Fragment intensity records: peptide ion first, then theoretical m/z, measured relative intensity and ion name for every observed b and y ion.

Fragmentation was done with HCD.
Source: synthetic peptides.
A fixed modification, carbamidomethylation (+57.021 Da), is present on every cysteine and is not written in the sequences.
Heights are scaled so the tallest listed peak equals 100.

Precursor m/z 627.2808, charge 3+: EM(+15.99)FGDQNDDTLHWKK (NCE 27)
(147.1128 7) <y1>
(275.2078 3) <y2>
(277.0853 10) <b2>
(406.7425 6) <y6++>
(461.2871 6) <y3>
(464.2560 3) <y7++>
(578.7909 7) <y9++>
(598.3460 7) <y4>
(642.8202 17) <y10++>
(700.3337 19) <y11++>
(728.8444 67) <y12++>
(802.3786 100) <y13++>
(812.4777 3) <y6>
(927.5047 3) <y7>

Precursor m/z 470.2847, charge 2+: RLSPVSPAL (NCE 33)
(132.1019 14) <y1>
(203.1390 7) <y2>
(227.6423 2) <b4++>
(270.1924 2) <b2>
(277.1765 1) <b5++>
(300.1918 41) <y3>
(320.6925 5) <b6++>
(357.2245 9) <b3>
(369.2189 3) <b7++>
(387.2238 6) <y4>
(404.7374 1) <b8++>
(454.2773 2) <b4>
(553.3456 27) <b5>
(640.3777 100) <b6>
(737.4304 1) <b7>
(808.4676 30) <b8>

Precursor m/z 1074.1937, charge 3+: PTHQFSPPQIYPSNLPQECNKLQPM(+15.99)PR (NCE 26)
(175.1190 2) <y1>
(199.1077 2) <b2>
(272.1717 5) <y2>
(336.1666 15) <b3>
(464.2252 38) <b4>
(510.7485 16) <b9++>
(516.2599 31) <y4>
(567.2905 10) <b10++>
(611.2936 44) <b5>
(644.3185 15) <y5>
(644.8105 4) <y10++>
(648.8222 9) <b11++>
(698.3256 100) <b6>
(757.3661 56) <y12++>
(795.3784 6) <b7>
(797.8860 6) <b14++>
(813.9081 6) <y13++>
(854.4281 19) <b15++>
(870.9296 4) <y14++>
(885.4975 5) <y7>
(962.9720 47) <y16++>
(1020.4897 9) <b9>
(1031.5051 15) <b18++>
(1044.5037 24) <y17++>
(1101.0458 4) <y18++>
(1133.5739 23) <b10>
(1159.5710 5) <y9>
(1213.6014 8) <y20++>
(1262.1278 69) <y21++>
(1288.6136 4) <y10>
(1289.1313 4) <b22++>
(1296.6372 33) <b11>
(1305.6438 24) <y22++>
(1353.1606 5) <b23++>
(1379.1780 11) <y23++>
(1443.2073 5) <y24++>
(1513.7250 28) <y12>
(1707.8489 8) <b15>
(1924.9368 4) <y16>

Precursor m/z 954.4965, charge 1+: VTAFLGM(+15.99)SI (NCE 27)
(201.1234 14) <b2>
(219.1339 8) <y2>
(272.1605 23) <b3>
(366.1693 44) <y3>
(419.2289 78) <b4>
(423.1908 44) <y4>
(532.3130 51) <b5>
(536.2748 100) <y5>
(589.3344 36) <b6>
(683.3433 56) <y6>
(736.3698 47) <b7>
(754.3804 28) <y7>
(823.4019 18) <b8>
(855.4280 5) <y8>

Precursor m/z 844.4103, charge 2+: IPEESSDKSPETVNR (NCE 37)
(175.1190 21) <y1>
(489.2780 28) <y4>
(674.8206 14) <y12++>
(715.3734 83) <y6>
(787.8683 100) <y14++>
(802.4053 56) <y7>
(930.5003 40) <y8>
(1045.5272 17) <y9>
(1132.5593 28) <y10>
(1219.5913 38) <y11>
(1348.6339 17) <y12>

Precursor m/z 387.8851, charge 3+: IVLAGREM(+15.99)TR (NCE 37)
(175.1190 68) <y1>
(213.1598 42) <b2>
(276.1666 15) <y2>
(383.1872 6) <y6++>
(418.7058 13) <y7++>
(443.7444 100) <b8++>
(475.2478 21) <y8++>
(524.7820 7) <y9++>
(552.2446 5) <y4>

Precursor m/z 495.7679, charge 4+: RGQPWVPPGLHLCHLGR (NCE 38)
(175.1190 37) <y1>
(214.1299 5) <b2>
(232.1404 9) <y2>
(313.1639 11) <b5++>
(342.1884 100) <b3>
(345.2245 11) <y3>
(387.2100 9) <y10+++>
(439.2412 5) <b4>
(446.7321 29) <y7++>
(482.2834 14) <y4>
(503.2742 5) <y8++>
(531.7849 14) <y9++>
(580.3113 69) <y10++>
(625.3205 58) <b5>
(628.8376 51) <y11++>
(642.3140 38) <y5>
(724.3889 13) <b6>
(755.3981 42) <y6>
(892.4570 19) <y7>
(1062.5625 15) <y9>
(1159.6154 17) <y10>

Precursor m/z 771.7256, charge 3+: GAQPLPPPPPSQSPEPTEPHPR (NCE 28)
(129.0659 3) <b2>
(175.1190 3) <y1>
(253.6453 4) <y4++>
(257.1244 6) <b3>
(272.1717 13) <y2>
(354.1772 62) <b4>
(409.2306 2) <y3>
(417.2169 44) <y7++>
(467.2613 6) <b5>
(481.7382 2) <y8++>
(506.2834 27) <y4>
(530.2645 55) <y9++>
(564.3140 79) <b6>
(573.7805 22) <y10++>
(635.3260 4) <y5>
(637.8098 3) <y11++>
(661.3668 22) <b7>
(729.8522 5) <y13++>
(736.3737 6) <y6>
(758.4196 15) <b8>
(778.3786 28) <y14++>
(826.9050 37) <y15++>
(833.4265 61) <y7>
(855.4723 7) <b9>
(875.4314 100) <y16++>
(923.9578 25) <y17++>
(962.4690 7) <y8>
(980.4998 13) <y18++>
(1021.5025 6) <b20++>
(1039.5571 7) <b11>
(1059.5217 65) <y9>
(1146.5538 21) <y10>
(1167.6157 7) <b12>
(1254.6477 21) <b13>
(1274.6124 3) <y11>
(1361.6444 4) <y12>
(1458.6971 8) <y13>
(1480.7430 3) <b15>
(1555.7500 2) <y14>
(1652.8027 3) <y15>

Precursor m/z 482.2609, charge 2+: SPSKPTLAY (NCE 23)
(182.0812 100) <y1>
(185.0921 21) <b2>
(253.1183 56) <y2>
(272.1241 3) <b3>
(356.2054 7) <b7++>
(366.2024 2) <y3>
(390.2185 1) <y7++>
(391.7240 31) <b8++>
(400.2191 7) <b4>
(438.7449 52) <y8++>
(497.2718 1) <b5>
(564.3028 9) <y5>
(598.3195 7) <b6>
(692.3978 5) <y6>
(711.4036 70) <b7>
(779.4298 47) <y7>
(782.4407 100) <b8>
(876.4825 3) <y8>

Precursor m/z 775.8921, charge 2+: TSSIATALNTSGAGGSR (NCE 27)
(175.1190 5) <y1>
(189.0870 9) <b2>
(262.1510 3) <y2>
(276.1190 15) <b3>
(319.1725 4) <y3>
(376.1939 13) <y4>
(389.2031 14) <b4>
(447.2310 5) <y5>
(460.2332 17) <y10++>
(460.2402 17) <b5>
(504.2525 18) <y6>
(546.2756 3) <y12++>
(561.2878 4) <b6>
(581.7942 4) <y13++>
(591.2845 27) <y7>
(632.3250 11) <b7>
(638.3362 5) <y14++>
(692.3322 35) <y8>
(745.4091 6) <b8>
(806.3751 89) <y9>
(859.4520 3) <b9>
(919.4592 95) <y10>
(960.4996 4) <b10>
(990.4963 71) <y11>
(1091.5439 100) <y12>
(1162.5811 81) <y13>
(1275.6652 9) <y14>
(1362.6971 4) <y15>

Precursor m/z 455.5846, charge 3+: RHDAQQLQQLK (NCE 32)
(147.1128 35) <y1>
(147.5873 13) <b2++>
(205.1008 94) <b3++>
(240.6193 44) <b4++>
(260.1969 24) <y2>
(294.1673 28) <b2>
(304.6486 66) <b5++>
(315.2027 3) <y5++>
(368.6779 44) <b6++>
(388.2554 19) <y3>
(409.1942 100) <b3>
(425.2199 12) <b7++>
(480.2314 91) <b4>
(489.2492 8) <b8++>
(516.3140 37) <y4>
(553.2785 3) <b9++>
(608.2899 72) <b5>
(609.8206 1) <b10++>
(629.3981 60) <y5>
(736.3485 29) <b6>
(757.4567 23) <y6>
(849.4326 6) <b7>
(885.5153 3) <y7>
(956.5524 1) <y8>
(977.4911 3) <b8>
(1105.5497 1) <b9>

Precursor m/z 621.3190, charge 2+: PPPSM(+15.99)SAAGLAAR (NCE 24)
(175.1190 2) <y1>
(195.1128 6) <b2>
(317.1932 1) <y3>
(432.2238 1) <y9++>
(475.7398 1) <y10++>
(487.2987 1) <y5>
(524.2662 34) <y11++>
(526.2330 1) <b5>
(558.3358 2) <y6>
(572.7926 100) <y12++>
(629.3729 2) <y7>
(716.4050 3) <y8>
(863.4404 1) <y9>
(950.4724 2) <y10>
(996.4819 1) <b11>
(1047.5251 19) <y11>
(1067.5190 1) <b12>
(1144.5779 2) <y12>